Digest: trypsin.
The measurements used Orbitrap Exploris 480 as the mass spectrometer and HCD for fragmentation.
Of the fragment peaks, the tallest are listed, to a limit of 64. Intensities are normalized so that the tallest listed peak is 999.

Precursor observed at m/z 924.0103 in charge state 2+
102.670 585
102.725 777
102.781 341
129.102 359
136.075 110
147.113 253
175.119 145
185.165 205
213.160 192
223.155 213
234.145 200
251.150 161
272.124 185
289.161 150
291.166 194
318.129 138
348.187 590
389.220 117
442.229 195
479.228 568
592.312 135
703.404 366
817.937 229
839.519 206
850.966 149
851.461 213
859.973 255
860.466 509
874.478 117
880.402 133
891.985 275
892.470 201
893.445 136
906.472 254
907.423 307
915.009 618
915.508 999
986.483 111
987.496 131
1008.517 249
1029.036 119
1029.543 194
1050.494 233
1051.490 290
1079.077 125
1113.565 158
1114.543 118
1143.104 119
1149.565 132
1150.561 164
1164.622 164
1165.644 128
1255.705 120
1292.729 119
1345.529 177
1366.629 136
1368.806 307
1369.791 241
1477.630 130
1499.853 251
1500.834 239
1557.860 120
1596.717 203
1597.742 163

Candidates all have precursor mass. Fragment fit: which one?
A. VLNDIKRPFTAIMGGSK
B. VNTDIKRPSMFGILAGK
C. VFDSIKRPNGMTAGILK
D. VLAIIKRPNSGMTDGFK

A.

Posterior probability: 99%
Fragment annotation: y1 = 147.113, y2 = 234.145, y3 = 291.166, y4 = 348.187, y5 = 479.228, y6 = 592.312, y10 = 1008.517, y11 = 1164.622, y13^2+ = 703.404, y15^2+ = 817.937, y16^2+ = 874.478, b2 = 213.160, b4 = 442.229, b11 = 1255.705, b12 = 1368.806, b13 = 1499.853, b16^2+ = 850.966, y1-18 = 129.102, a2 = 185.165, precursor-18^2+ = 915.009, precursor-17^2+ = 915.508, b16^2+ isotope = 851.461